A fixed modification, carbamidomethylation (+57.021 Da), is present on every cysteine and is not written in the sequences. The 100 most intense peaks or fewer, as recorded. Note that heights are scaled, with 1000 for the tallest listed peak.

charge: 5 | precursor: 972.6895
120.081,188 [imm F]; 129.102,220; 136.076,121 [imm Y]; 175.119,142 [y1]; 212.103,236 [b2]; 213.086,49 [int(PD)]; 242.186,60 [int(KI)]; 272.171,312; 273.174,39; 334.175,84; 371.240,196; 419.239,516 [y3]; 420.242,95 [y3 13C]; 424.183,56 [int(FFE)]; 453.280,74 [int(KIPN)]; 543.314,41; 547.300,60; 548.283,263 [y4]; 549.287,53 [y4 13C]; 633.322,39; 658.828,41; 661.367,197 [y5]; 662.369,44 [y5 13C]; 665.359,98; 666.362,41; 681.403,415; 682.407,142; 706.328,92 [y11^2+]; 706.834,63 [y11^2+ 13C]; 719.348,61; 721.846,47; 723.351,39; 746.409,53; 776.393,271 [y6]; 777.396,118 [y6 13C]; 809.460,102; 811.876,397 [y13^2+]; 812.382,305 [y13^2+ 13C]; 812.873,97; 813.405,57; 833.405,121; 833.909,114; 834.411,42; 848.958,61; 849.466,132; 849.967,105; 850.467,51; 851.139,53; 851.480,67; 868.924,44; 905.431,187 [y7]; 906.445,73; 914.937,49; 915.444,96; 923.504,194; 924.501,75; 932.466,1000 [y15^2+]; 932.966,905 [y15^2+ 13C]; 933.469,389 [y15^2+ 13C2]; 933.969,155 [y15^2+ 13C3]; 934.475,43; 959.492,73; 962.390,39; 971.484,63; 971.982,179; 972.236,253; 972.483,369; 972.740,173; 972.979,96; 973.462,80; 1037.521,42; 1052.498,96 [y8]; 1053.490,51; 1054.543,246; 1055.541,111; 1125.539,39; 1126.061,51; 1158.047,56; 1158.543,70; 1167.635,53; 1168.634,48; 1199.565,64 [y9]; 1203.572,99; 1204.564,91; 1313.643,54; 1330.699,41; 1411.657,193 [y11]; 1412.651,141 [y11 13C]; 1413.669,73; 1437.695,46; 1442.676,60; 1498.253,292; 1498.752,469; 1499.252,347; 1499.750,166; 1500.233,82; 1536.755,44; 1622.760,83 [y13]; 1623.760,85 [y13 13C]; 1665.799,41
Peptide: NPNYKGKWKPPMIDNPSYQGIWKPRKIPNPDFFEDLEPFR (prob. 90%)
Modified residues: none
Calculated mass: 4858.4482 Da
Error: -7.6 ppm
Protein: Calnexin (CANX, P27824)
Location: 376-415
Taxon: Homo sapiens
Neutral mass: 4858.411 Da
Order not fixed by the main ion series: N1-P2, N3-R25, K26-I27, P28-N29, P30-D31, P38-F39

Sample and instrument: organism=Homo sapiens. Peptides were fragmented with HCD.